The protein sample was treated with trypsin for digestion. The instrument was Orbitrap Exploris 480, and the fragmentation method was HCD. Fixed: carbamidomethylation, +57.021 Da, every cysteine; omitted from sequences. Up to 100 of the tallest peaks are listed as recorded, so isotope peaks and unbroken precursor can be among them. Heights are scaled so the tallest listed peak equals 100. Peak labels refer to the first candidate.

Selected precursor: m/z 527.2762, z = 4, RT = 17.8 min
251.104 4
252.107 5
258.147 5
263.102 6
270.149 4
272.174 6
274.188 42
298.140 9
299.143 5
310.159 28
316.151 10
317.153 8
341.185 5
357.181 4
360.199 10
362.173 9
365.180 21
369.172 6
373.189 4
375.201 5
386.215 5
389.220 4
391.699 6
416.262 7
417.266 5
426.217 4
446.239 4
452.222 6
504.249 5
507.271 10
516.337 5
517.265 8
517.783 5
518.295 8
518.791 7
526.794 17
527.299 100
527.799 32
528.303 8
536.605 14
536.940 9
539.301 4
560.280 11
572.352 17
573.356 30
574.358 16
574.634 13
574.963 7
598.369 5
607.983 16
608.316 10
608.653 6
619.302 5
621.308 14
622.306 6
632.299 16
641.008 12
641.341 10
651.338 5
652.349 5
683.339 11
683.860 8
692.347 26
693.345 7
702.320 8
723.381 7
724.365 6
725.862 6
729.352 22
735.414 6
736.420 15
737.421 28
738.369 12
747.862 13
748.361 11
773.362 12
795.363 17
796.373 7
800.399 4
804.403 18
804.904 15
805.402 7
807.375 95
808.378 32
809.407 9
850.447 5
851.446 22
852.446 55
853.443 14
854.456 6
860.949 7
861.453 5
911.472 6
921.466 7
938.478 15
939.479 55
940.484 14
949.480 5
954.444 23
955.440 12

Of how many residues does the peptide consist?
18 residues long.

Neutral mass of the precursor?
Neutral mass = 4 × (m/z − 1.00728) = 2105.076 Da.

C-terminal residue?
R, arginine.

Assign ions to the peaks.
274.19 is y2, 369.17 is b4-17, 389.22 is y3, 504.25 is y4, 536.61 is y13^3+, 536.94 is y13^3+ iso1, 607.98 is y15^3+, 608.32 is y15^3+ iso1, 608.65 is y15^3+ iso2, 619.30 is y10^2+, 632.30 is y5, 641.01 is y16^3+, 641.34 is y16^3+ iso1, 683.34 is y11^2+, 747.86 is y12^2+, 748.36 is y12^2+ iso1, 795.36 is y6, 796.37 is y6 iso1, 804.40 is y13^2+, 804.90 is y13^2+ iso1, 805.40 is y13^2+ iso2, 850.45 is b15-18^2+, 852.45 is y14-17^2+, 860.95 is y14^2+, 861.45 is y14^2+ iso1, 911.47 is y15^2+

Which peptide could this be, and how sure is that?
ANVTLLEKENAKYQDDVR - 99%
Likely co-fragmented peptide: VFDANFGQR (2+, m/z 527.26): 360.20 is y3, 362.17 is b3, 507.27 is y4, 621.31 is y5, 692.35 is y6, 807.38 is y7, 954.44 is y8